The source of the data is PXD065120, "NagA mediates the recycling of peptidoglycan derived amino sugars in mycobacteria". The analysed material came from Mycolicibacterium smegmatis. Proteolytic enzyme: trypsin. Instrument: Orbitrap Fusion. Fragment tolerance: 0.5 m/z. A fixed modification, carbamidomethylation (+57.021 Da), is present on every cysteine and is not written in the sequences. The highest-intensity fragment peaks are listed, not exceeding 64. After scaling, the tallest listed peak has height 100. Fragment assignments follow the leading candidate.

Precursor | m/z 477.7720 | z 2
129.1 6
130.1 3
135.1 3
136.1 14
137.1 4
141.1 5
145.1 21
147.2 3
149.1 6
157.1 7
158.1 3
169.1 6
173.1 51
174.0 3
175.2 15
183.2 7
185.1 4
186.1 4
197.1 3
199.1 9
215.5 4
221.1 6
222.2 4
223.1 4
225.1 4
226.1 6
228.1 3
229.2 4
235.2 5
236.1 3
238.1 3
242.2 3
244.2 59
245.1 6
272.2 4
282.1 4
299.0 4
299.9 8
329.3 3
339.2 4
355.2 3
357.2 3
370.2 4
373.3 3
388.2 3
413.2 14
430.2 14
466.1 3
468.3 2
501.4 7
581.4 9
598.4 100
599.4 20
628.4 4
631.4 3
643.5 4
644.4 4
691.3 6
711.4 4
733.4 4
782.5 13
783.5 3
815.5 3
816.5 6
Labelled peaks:
mz,ion
175.2,y1
430.2,y4
501.4,y5
598.4,y6
711.4,y7
782.5,y8
173.1,b2
244.2,b3
357.2,b4
157.1,y1-18
229.2,y2-17
413.2,y4-17
581.4,y6-17
226.1,b3-18
339.2,b4-18
691.3,b8-18
145.1,a2
329.3,a4
599.4,y6 13C
783.5,y8 13C
Leading candidate: TAALPAPSAR
Estimated confidence: confident, 99%
Alternatives: none
Modified residues: none | Chemical formula: C41H71N13O13 | Share of listed intensity explained: 65% | Cleavages seen: 6 of 9 | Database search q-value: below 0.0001 | Precursor neutral mass: 953.529 Da